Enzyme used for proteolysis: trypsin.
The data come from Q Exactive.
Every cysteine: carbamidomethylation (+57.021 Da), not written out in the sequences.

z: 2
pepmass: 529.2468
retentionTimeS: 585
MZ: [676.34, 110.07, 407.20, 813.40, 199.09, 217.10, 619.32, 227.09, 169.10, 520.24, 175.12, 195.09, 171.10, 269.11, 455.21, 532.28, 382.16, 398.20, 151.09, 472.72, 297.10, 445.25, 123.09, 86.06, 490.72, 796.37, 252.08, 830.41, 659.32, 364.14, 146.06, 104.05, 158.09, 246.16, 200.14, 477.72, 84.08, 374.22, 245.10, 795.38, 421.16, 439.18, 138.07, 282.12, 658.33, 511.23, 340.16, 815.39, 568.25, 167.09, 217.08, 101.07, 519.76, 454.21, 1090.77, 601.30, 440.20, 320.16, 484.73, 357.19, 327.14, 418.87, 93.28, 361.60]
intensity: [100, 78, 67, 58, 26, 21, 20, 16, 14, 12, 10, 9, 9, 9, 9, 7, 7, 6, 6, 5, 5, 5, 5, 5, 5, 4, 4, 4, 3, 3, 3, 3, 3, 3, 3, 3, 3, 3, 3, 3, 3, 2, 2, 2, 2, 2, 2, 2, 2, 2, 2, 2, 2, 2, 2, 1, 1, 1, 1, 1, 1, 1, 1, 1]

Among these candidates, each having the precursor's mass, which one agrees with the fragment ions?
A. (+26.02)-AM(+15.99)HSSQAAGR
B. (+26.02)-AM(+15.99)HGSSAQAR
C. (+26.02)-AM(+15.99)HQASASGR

B
Number of matched b and y ions: 7 for A, 12 for B and 6 for C.

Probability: 0.85
Annotated peaks: 175.12 is y1, 246.16 is y2, 374.22 is y3, 445.25 is y4, 532.28 is y5, 619.32 is y6, 676.34 is y7, 813.40 is y8, 407.20 is y8++, 245.10 is b2, 382.16 is b3, 439.18 is b4, 158.09 is y1-NH3, 357.19 is y3-NH3, 658.33 is y7-H2O, 795.38 is y8-H2O, 796.37 is y8-NH3, 398.20 is y8-H2O++, 227.09 is b2-H2O, 364.14 is b3-H2O, 421.16 is b4-H2O, 217.10 is a2, 520.24 is precursor-H2O++, 167.09 is internal HG-CO, 195.09 is internal HG, 282.12 is internal HGS, 101.07 is Imm-Q, 104.05 is Imm-M, 110.07 is Imm-H